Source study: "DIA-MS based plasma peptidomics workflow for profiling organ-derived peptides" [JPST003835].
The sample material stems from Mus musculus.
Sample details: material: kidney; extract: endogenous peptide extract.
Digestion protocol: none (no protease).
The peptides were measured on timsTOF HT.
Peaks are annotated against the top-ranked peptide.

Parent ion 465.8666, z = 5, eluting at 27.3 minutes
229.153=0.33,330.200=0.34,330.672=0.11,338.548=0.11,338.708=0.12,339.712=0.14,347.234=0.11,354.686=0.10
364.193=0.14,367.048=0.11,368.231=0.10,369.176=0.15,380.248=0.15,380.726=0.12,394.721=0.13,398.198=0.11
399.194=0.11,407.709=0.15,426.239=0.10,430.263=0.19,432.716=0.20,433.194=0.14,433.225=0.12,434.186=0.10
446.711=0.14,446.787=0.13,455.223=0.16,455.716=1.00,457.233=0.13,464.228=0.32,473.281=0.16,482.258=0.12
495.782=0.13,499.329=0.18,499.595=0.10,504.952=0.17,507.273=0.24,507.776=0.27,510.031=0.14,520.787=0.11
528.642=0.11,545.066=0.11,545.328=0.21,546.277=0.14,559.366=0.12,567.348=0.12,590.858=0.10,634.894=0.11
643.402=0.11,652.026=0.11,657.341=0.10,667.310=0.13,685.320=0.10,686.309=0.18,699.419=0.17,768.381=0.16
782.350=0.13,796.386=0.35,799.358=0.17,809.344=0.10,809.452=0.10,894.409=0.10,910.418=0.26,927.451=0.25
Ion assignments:
- y2+, 229.153
- y3+, 330.200
- b5-H2O++, 354.686
- b6-H2O++, 398.198
- int. LSKT, 430.263
- b7-H2O++, 455.223
- b7-NH3++, 455.716
- b7++, 464.228
- y5+, 545.328
- y11++, 643.402
- b6-NH3+, 796.386
- b7-NH3+, 910.418
- b7+, 927.451
Leading candidate: KMRYFSNIEEKIKLSKTPL (prob. 90%)
Modifications: none; Chemical formula: C106H177N27O29S; Cleavages seen: 5 of 18; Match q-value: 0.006; Source protein: Iron-sulfur cluster co-chaperone protein HscB (Hscb, Q8K3A0); Protein's organism: Mus musculus; Measured neutral mass: 2324.297 Da